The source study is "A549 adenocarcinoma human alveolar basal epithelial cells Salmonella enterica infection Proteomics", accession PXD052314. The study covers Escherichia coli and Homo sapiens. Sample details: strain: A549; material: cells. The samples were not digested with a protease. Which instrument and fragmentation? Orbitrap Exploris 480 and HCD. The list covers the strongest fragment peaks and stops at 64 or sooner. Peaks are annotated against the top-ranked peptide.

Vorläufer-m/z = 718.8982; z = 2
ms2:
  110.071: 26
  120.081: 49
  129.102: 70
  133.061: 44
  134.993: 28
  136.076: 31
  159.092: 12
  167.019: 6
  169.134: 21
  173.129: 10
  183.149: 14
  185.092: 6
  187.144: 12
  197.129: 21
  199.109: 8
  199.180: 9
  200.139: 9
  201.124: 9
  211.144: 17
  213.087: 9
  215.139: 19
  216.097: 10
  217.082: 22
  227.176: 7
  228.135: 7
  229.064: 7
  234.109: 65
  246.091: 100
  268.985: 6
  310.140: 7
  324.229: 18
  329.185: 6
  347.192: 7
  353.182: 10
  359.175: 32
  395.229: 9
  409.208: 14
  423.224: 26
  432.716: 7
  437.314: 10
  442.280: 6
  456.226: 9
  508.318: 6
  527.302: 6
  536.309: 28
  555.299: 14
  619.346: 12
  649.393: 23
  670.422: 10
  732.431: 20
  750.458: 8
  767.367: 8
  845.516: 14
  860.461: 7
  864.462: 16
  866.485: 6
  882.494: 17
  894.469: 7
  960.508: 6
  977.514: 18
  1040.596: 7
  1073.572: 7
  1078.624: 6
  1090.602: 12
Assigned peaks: y1 (133.061) | y2 (234.109) | y3 (347.192) | y8 (882.494) | y10 (1078.624) | b2 (246.091) | b3 (359.175) | b4 (456.226) | b5 (555.299) | b9 (977.514) | b10 (1090.602) | y2-H2O (216.097) | y2-NH3 (217.082) | y3-H2O (329.185) | b2-NH3 (229.064) | b10-NH3 (1073.572) | a5 (527.302) | internal PDP (310.140) | internal PIL (324.229) | internal PVPD (409.208) | internal PDPI (423.224) | internal PILL (437.314) | internal PDPIL (536.309) | internal PVPDPI (619.346) | internal PDPILL (649.393)
Peptide call: MNLPVPDPILLTN
Confidence in the match: probable
Also possible: none
Modified residues: none; Elemental formula: C65H109N15O19S; Backbone bonds with an ion: 8 of 12; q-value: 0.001; Protein: Proteasome activator complex subunit 3 (PSME3, P61289); Species: Homo sapiens; Precursor neutral mass: 1435.782 Da